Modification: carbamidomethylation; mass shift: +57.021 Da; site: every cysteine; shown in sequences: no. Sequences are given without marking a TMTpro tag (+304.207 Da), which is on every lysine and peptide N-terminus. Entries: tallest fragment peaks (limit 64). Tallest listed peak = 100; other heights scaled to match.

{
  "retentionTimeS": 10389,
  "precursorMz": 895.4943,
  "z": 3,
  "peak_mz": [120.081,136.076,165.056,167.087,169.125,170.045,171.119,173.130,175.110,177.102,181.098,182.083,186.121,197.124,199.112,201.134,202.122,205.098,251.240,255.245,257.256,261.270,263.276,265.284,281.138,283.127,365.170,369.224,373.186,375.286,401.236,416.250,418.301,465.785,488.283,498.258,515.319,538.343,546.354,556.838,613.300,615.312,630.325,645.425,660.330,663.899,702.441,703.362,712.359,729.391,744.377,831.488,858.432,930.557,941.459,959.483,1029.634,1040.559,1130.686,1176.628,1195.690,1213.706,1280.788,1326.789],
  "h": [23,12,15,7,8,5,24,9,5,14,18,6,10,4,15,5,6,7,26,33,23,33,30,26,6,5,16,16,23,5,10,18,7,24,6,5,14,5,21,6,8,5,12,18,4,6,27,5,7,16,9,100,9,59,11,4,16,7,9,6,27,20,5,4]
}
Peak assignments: 182.08 y1 +Y | 283.13 y2 +T | 418.30 b1 +L | 546.35 b2 +Q | 645.43 b3 +V | 702.44 b4 +G | 831.49 b5 +E | 930.56 b6 +V | 1029.63 b7 +V | 1130.69 b8 +T | 1213.71 b9-H2O | 1326.79 b10-H2O | 401.24 int. VVTT | 630.33 int. PTIGFN | 120.08 F immonium | 136.08 Y immonium
Call: LQVGEVVTTIPTIGFNVETVTY
Confidence in the match: fairly confident
Modified residues: only the fixed ones
Chemical formula: C117[13C]7H199N25[15N]2O38
Monoisotopic mass: 2683.4645 Da
Bond coverage: 10 of 21
Protein: ADP-ribosylation factor-like protein 1 (Arl1, A0A8C2LS51)
Protein positions: 57-78
Protein's organism: Cricetulus griseus
Order not shown by the fragments: T9-V20

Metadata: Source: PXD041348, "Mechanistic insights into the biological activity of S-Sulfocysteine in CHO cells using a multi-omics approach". The sample is from Cricetulus griseus. Recorded for this sample: run type: fraction series; strain: CHO-K1 GS; material: cells; extract: tryptic peptides, high pH reversed-phase fraction; fraction: fraction 3. Digestion: trypsin. Acquisition instrument: timsTOF Pro.